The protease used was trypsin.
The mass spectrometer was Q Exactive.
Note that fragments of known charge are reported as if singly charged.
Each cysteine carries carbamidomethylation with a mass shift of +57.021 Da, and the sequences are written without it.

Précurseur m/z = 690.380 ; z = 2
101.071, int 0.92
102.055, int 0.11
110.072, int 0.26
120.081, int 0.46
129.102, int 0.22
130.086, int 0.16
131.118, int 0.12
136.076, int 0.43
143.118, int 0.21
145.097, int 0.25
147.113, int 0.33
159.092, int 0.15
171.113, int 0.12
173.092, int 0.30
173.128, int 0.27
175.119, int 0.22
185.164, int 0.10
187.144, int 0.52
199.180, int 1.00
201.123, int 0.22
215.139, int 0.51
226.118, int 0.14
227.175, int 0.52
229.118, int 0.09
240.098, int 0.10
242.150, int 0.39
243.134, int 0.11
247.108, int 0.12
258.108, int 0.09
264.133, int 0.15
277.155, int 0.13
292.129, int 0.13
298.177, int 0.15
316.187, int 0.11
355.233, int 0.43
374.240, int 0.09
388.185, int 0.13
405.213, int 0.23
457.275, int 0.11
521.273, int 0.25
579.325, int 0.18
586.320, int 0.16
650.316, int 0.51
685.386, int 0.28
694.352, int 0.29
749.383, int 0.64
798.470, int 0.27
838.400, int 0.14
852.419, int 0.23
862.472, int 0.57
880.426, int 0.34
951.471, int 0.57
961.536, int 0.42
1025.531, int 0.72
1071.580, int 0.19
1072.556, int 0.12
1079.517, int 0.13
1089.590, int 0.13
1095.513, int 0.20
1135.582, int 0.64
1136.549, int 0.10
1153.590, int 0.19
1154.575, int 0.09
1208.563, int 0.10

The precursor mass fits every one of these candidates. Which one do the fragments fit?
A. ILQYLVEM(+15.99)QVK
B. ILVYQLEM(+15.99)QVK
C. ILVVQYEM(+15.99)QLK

Answer: A
Matched b and y ion counts: 10 for A, 6 for B and 3 for C.

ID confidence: fairly high
Explained peaks:
y1 147.113
y3 374.240
y4 521.273
y5 650.316
y6 749.383
y7 862.472
y8 1025.531
y9 1153.590
b2 227.175
b3 355.233
y1-H2O 129.102
y1-NH3 130.086
y4-CH4SO 457.275
y5-CH4SO 586.320
y6-CH4SO 685.386
y7-CH4SO 798.470
y8-CH4SO 961.536
y9-CH4SO 1089.590
y9-H2O 1135.582
y9-NH3 1136.549
a2 199.180
internal LQY 405.213
imm Q 101.071
imm E 102.055
imm Y 136.076